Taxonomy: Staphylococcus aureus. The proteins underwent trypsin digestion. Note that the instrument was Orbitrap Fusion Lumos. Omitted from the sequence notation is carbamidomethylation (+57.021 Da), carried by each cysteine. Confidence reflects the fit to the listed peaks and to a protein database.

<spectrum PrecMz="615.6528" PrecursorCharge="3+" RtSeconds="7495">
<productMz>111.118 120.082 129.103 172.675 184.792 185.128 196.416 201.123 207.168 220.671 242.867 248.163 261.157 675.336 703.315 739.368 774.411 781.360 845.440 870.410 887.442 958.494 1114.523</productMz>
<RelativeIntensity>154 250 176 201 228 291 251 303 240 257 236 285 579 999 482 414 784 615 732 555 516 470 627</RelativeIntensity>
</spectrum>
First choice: MNSQELLAIAVDAIDNK
P(correct): 90%
Calculated monoisotopic mass: 1843.9350 Da
Precursor mass error: +0.9 ppm
Intensity explained: 53%
Bonds covered: 6 of 16
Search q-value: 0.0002
Precursor neutral mass: 1843.937 Da
Residues whose order the peaks leave open: M1-L6, L7-A8, D12-D15, N16-K17
Assignments: y2 = 261.157; y6 = 675.336; y7 = 774.411; y8 = 845.440; b6 = 703.315; b8 = 887.442; y1-H2O = 129.103; b8-NH3 = 870.410; int LA = 185.128